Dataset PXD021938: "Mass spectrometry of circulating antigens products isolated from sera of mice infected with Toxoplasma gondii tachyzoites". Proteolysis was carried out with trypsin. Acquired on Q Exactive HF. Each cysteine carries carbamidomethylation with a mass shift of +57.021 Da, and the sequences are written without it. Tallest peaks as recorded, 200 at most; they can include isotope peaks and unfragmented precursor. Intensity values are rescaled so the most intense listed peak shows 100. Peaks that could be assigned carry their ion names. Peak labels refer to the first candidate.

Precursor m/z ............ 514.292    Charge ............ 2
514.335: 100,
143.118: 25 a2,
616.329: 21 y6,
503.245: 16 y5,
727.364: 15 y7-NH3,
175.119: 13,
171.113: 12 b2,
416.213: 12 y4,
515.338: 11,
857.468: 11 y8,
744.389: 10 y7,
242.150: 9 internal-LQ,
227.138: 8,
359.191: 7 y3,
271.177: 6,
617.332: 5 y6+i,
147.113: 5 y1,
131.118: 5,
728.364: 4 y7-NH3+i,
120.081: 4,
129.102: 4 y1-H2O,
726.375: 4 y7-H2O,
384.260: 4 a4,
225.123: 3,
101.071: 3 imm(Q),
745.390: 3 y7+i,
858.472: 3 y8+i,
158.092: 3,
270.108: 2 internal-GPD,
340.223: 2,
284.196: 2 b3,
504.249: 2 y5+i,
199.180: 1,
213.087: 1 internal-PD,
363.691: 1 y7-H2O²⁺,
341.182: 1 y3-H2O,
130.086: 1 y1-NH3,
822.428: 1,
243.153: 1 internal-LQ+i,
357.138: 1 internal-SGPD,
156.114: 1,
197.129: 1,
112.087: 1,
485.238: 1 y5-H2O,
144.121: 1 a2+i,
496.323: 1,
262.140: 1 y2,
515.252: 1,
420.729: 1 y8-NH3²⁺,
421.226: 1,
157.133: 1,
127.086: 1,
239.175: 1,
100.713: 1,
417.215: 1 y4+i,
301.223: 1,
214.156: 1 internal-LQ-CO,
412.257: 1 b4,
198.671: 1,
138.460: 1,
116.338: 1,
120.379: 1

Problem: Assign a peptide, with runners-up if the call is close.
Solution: GLLQLSGPDK (prob. 99%)

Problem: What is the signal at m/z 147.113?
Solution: The ion y1 gives the peak at m/z 147.113; it corresponds to the last residue (K), charge 1+.

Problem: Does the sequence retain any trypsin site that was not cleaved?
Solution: No site was missed.

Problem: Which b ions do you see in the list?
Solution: b2, b3 and b4.